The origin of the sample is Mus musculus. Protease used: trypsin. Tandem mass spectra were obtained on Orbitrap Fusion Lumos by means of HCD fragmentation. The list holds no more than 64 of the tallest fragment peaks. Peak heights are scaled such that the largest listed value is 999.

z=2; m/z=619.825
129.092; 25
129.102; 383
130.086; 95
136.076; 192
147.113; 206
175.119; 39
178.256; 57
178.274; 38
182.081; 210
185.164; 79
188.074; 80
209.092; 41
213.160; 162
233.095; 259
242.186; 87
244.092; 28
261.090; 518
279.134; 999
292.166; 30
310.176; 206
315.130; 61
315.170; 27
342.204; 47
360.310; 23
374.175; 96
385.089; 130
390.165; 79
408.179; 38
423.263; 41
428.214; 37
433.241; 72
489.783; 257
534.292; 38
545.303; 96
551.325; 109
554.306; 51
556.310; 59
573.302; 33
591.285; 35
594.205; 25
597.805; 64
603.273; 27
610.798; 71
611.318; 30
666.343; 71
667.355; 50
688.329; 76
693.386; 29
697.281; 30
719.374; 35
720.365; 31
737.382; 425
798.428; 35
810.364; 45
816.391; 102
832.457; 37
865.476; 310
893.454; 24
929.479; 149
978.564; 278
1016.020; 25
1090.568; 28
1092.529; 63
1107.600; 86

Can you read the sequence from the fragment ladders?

Given a precursor m/z of 619.825 and a charge of 2+, the neutral mass equals 1237.635 Da.

y ladder, starting at 19.018 for water plus a proton, read from the C-terminus:
y1 147.113: +128.095 = K
y2 310.176: +163.063 = Y
y3 423.263: +113.087 = L/I
y4 551.325: +128.062 = Q
y5 666.343: +115.018 = D
y6 737.382: +71.039 = A
y7 865.476: +128.094 = K
y8 978.564: +113.088 = L/I
y9 1107.600: +129.036 = E
Gap between the last y ion and the whole peptide (MH+): 131.04 = M

Stepping through the b ions from the N-terminus, beginning from a proton (1.007):
b2 261.090: +260.083 = a gap that may be E + M (this step gives no order)
b3 374.175: +113.085 = L/I
b5 573.302: +199.127 = a gap that may be A + K (this step gives no order)
b6 688.329: +115.027 = D
b7 816.391: +128.062 = Q
b8 929.479: +113.088 = L/I
b9 1092.529: +163.050 = Y
Taking water and the last b ion from MH+ leaves 128.10 = K

Peptide match MELKADQLYK; calc. mass 1237.638 Da. Telling L from I takes more than these masses.

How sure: 99%
Peak annotations:
147.113: y1+
310.176: y2+
423.263: y3+
551.325: y4+
666.343: y5+
737.382: y6+
865.476: y7+
433.241: y7++
978.564: y8+
489.783: y8++
1107.600: y9+
554.306: y9++
261.090: b2+
374.175: b3+
573.302: b5+
688.329: b6+
816.391: b7+
929.479: b8+
1092.529: b9+
129.102: y1-H2O+
130.086: y1-NH3+
292.166: y2-H2O+
534.292: y4-NH3+
719.374: y6-H2O+
1090.568: y9-NH3+
545.303: y9-H2O++
233.095: a2+
611.318: precursor-NH3++
242.186: int. LK
244.092: int. DQ
315.130: int. ADQ
428.214: int. ADQL
136.076: immonium Y